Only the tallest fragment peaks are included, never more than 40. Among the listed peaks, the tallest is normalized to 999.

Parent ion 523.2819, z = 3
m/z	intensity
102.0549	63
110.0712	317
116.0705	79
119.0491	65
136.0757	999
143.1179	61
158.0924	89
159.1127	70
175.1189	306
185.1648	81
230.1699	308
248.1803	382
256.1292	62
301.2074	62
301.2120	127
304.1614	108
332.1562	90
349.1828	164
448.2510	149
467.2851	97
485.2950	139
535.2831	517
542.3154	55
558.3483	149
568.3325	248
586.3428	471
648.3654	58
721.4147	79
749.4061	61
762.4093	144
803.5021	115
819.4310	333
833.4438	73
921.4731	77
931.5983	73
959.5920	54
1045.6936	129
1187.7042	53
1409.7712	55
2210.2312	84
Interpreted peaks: [(175.1189, "y1 +R"), (349.1828, "y3 +SS"), (448.2510, "y4 +V"), (535.2831, "y5 +S"), (648.3654, "y6 +L"), (762.4093, "y8 +GG"), (819.4310, "y9 +G"), (301.2074, "b1 +[TMT6plex]-A"), (485.2950, "b3 +PS"), (586.3428, "b4 +T"), (749.4061, "b5 +Y"), (158.0924, "y1-NH3"), (332.1562, "y3-NH3"), (467.2851, "b3-H2O"), (568.3325, "b4-H2O"), (558.3483, "a4"), (136.0757, "immonium Y"), (230.1699, "tag ion")]
Candidate: [TMT6plex]-APSTYGGGLSVSSR 99%
Mods: a TMT 6/10/11-plex tag on the N-terminus
Monoisotopic mass: 1566.8205 Da
Precursor error: +2.2 ppm
Cleavages seen: 10 of 13
Order not shown by the fragments: P2-S3

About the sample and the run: Organism of origin: Homo sapiens. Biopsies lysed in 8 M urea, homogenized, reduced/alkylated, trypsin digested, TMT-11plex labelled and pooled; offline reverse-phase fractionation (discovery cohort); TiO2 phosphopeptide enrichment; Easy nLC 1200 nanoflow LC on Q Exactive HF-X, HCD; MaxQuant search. Sample conditions: material: esophageal biopsy; multiplexed: Barrett's esophagus, paired adjacent normal and non-Barrett's control biopsies. Enzyme used for proteolysis: trypsin. The data come from Q Exactive HF-X. Fragments with a clear isotope pattern were recalculated as singly charged ions.